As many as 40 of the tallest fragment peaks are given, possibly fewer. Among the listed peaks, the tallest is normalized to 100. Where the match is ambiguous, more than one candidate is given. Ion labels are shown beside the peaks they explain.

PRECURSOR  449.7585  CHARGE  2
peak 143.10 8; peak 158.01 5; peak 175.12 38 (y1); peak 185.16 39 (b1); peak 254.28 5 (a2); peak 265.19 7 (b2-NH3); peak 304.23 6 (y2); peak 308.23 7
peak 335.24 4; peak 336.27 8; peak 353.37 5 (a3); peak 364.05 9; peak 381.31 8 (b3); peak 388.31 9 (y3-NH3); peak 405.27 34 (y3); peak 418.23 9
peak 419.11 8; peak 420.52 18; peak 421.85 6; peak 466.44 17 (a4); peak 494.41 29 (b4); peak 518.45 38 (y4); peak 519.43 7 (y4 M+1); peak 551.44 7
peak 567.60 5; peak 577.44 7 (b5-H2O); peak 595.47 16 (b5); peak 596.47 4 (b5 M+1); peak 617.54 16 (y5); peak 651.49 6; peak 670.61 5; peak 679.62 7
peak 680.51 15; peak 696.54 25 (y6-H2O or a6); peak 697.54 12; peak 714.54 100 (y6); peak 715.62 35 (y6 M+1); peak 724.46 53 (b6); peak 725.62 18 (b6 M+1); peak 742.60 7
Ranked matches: {"[+27.9949]-RPVITER": "90%"}
PTMs: formylation on the N-terminus | Calculated monoisotopic mass: 897.5032 Da | Precursor error: -0.9 ppm | Share of listed intensity explained: 78% | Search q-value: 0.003 | Protein: Large ribosomal subunit protein uL23 (rplW, P42924) | Residues: 10-16 | Protein's organism: Bacillus subtilis | Order taken from the database: none

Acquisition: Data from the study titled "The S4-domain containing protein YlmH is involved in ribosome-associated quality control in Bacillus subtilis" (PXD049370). The specimen is from Bacillus subtilis subsp. subtilis str. 168. The study looks for new ribosome rescue factors in Bacillus subtilis and identifies YlmH as a ribosome-associated quality control factor. Proteomics of anti-FLAG pull-downs (YlmH-FLAG, other tagged proteins and an untagged control) confirmed that YlmH co-purifies with 50S ribosomal subunit proteins. Sample details: strain: 168; material: cells; medium: LB; extract: anti-FLAG affinity pull-down, in-gel tryptic digest. The protein sample was treated with trypsin for digestion. Spectra from Q Exactive Plus. Low-resolution MS/MS; allow 0.5 m/z on fragment masses.